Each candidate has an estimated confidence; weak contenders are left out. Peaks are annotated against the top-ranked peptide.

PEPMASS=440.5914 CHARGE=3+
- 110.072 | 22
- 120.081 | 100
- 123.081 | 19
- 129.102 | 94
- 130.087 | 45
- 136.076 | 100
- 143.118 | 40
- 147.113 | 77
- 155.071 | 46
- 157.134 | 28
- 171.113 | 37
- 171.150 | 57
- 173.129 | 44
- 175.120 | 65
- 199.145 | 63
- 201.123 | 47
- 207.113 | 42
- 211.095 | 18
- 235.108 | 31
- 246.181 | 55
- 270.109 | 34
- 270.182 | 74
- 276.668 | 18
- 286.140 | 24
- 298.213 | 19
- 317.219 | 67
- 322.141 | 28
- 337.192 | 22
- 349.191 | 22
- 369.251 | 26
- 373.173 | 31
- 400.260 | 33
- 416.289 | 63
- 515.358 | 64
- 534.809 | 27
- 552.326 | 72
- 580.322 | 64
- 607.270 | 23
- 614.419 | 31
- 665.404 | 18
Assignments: y1 +K at 147.113, y2 +V at 246.181, y3 +A at 317.219, y4 +V at 416.289, y5 +V at 515.358, y6 +V at 614.419, b2 +YA at 235.108, b3 +S at 322.141, b6 +LGD at 607.270, y1-18 at 129.102, y1-17 at 130.087, a2 at 207.113, internal VVA at 270.182, internal LGD at 286.140, internal VVV at 298.213, internal VVVA at 369.251, internal SLGD at 373.173, Imm-Y at 136.076
Plausible peptides:
- YASLGDVVVVAVK - 0.99
PTMs: none
Chemical formula: C61H102N14O18
Intensity explained: 50%
Bonds covered: 9 of 12
Protein's organism: Nitrospira moscoviensis
Precursor neutral mass: 1318.752 Da

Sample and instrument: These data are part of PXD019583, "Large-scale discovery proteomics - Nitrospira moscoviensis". Species sampled: Nitrospira moscoviensis. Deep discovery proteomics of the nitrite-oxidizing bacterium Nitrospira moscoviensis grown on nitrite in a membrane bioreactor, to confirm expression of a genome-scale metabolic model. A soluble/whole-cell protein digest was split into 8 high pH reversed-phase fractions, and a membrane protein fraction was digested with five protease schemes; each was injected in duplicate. Recorded for this sample: strain: M-1; genome: NZ_CP011801.1; material: cells; medium: NOB mineral salts medium with nitrite; setting: membrane bioreactor, steady state; extract: membrane protein fraction (DDM solubilised). enzyme=trypsin. The instrument in this experiment was Q Exactive.